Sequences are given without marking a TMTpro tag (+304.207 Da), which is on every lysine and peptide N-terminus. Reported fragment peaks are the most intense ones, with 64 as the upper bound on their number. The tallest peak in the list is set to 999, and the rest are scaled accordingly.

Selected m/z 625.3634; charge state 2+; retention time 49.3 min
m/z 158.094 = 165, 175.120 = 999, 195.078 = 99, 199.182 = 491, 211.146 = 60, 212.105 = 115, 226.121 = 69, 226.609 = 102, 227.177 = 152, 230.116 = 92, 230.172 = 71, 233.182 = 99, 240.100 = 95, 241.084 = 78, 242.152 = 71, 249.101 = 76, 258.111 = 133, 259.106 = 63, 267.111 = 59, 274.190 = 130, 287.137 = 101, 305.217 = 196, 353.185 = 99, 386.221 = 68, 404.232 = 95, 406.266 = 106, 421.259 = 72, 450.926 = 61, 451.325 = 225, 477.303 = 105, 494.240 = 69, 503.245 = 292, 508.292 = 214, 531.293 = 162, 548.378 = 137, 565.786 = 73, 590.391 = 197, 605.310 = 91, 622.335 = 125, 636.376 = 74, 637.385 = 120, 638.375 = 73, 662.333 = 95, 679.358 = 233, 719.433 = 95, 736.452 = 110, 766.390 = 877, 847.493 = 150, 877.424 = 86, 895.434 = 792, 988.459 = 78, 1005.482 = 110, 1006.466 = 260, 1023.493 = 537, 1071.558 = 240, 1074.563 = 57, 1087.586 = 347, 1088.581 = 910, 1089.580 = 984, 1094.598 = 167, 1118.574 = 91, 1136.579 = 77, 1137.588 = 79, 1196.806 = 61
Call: TALEQVER
Match probability: 0.98
Precursor error: +9.9 ppm
Share of listed intensity explained: 18%
Bond coverage: 6 of 7
Precursor neutral mass: 1248.712 Da
Residues whose order the peaks leave open: V6-E7
Peak assignments: 158.094 y1-NH3, 175.120 y1, 287.137 y2-NH3, 305.217 intact tag, 406.266 b1, 477.303 b2, 531.293 y4, 590.391 b3, 719.433 b4, 847.493 b5

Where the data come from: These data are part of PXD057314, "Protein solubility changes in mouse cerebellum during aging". organism=Mus musculus. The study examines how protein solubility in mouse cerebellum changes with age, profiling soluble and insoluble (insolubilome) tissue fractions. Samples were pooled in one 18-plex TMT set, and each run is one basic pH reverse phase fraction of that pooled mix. Sample details: run type: fraction series; material: cerebellum; fraction: 42. The protein sample was treated with trypsin for digestion. The fragmentation method was HCD, and the measurements were made on Orbitrap Exploris 480.